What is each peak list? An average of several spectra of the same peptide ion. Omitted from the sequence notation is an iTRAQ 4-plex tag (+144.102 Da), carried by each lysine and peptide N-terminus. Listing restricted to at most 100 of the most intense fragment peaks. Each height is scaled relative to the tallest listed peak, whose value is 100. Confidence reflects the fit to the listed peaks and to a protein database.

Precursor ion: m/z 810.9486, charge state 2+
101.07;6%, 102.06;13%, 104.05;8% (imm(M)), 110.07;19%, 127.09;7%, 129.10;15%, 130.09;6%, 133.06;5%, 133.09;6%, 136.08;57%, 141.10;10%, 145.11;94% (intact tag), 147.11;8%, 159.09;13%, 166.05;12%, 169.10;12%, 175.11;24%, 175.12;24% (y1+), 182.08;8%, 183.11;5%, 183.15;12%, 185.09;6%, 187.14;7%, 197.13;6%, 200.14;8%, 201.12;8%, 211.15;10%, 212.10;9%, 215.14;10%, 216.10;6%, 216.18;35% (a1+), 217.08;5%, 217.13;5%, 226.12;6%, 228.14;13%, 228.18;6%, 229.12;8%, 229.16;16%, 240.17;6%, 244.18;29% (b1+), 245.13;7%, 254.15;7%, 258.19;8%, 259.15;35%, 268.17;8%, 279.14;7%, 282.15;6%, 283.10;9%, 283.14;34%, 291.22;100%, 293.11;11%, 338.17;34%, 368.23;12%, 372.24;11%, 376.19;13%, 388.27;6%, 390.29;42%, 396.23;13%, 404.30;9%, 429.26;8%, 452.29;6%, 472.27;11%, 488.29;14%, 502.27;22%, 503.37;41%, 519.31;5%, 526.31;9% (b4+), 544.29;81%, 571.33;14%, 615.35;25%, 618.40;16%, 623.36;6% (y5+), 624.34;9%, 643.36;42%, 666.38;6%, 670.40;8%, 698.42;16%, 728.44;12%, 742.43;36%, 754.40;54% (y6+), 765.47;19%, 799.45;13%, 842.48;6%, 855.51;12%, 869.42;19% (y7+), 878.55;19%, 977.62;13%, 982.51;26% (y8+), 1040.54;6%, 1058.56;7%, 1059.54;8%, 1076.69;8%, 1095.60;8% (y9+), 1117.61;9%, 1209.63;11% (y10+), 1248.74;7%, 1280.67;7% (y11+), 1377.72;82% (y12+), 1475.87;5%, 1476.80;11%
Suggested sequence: VPANILDMSTFIR (very high, 99%)
Elemental formula: C70[13C]3H121N18[15N]O20S | Monoisotopic mass: 1619.8827 Da | Share of listed intensity explained: 25% | Backbone bonds with an ion: 9 of 12 | Residues the ladder does not order: S9-I12

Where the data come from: The biological source of the sample is Plasmodium falciparum. Fragmented by HCD.